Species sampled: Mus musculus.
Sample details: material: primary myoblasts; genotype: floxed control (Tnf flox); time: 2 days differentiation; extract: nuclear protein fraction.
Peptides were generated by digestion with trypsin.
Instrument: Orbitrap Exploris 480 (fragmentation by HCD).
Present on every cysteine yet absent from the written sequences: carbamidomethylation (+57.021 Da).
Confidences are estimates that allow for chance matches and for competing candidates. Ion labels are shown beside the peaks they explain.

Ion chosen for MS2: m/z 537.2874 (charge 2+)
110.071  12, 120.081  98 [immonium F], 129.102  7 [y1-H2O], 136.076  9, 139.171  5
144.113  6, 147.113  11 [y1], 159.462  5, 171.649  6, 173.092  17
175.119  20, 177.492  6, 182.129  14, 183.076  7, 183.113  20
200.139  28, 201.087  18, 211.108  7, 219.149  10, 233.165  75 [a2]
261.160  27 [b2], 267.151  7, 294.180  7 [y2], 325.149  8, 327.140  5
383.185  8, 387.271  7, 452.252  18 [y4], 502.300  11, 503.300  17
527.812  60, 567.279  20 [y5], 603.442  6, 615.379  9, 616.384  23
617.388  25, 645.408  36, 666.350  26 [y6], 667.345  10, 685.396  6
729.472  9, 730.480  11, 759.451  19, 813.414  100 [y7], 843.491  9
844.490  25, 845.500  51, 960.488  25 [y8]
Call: LFFVDTGFK (0.99)
PTMs: none | Chemical formula: C54H76N10O13 | Calculated mass: 1072.5593 Da | Explained intensity: 43% | Taxon: Mus musculus | Measured neutral mass: 1072.560 Da